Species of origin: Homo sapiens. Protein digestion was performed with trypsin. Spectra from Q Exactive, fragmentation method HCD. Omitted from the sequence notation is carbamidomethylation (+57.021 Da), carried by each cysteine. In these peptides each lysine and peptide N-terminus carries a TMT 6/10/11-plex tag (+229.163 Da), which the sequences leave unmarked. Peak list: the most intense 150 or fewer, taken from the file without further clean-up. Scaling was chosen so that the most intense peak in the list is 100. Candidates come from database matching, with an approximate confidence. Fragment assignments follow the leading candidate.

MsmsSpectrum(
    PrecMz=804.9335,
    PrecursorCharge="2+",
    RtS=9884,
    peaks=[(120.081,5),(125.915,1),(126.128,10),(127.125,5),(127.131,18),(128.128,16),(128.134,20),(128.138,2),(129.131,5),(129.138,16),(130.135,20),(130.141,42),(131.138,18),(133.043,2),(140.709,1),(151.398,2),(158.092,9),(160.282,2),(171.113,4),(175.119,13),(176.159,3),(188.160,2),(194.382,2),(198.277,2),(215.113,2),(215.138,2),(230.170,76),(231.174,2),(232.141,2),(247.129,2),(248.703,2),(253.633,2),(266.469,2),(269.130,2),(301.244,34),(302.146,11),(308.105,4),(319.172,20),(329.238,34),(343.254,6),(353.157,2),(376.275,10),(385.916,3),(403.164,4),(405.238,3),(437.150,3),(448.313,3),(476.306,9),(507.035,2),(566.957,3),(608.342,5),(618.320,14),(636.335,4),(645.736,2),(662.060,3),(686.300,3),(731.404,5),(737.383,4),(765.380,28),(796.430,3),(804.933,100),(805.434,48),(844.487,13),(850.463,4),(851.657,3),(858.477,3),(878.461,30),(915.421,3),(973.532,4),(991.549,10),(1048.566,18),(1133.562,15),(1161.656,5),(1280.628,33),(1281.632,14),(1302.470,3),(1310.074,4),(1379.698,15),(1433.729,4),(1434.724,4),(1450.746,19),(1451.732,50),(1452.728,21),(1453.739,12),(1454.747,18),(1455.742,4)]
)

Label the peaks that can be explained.
imm F 120.081; tag reporter 126.128; tag reporter 127.125; tag reporter 127.131; tag reporter 128.128; tag reporter 128.134; tag reporter 128.138; tag reporter 129.131; tag reporter 129.138; tag reporter 130.135; tag reporter 130.141; tag reporter 131.138; imm C(cam) 133.043; y1-NH3+ 158.092; LG internal 171.113; y1+ 175.119; y2-NH3+ 215.113; whole tag 230.170; whole tag isotope 231.174; y2+ 232.141; a1+ 301.244; y3-NH3+ 302.146; FC internal 308.105; y3+ 319.172; b1+ 329.238; CEL internal 403.164; FCE internal 437.150; a2+ 448.313; b2+ 476.306; a3+ 608.342; y6+ 618.320; b3+ 636.335; y7+ 731.404; a4+ 737.383; b4+ 765.380; precursor-NH3++ 796.430; precursor++ 804.933; precursor++ isotope 805.434; y8+ 844.487; a5+ 850.463; b5+ 878.461; y9+ 973.532; b6+ 991.549; b7+ 1048.566; y10+ 1133.562; b8+ 1161.656; y11+ 1280.628; y11+ isotope 1281.632

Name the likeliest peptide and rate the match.
VFCELLGLESGR
Est. probability: 99%
Other possibilities: none close

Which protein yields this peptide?
Unconventional myosin-Vc (MYO5C, Q9NQX4), residues 357 to 368.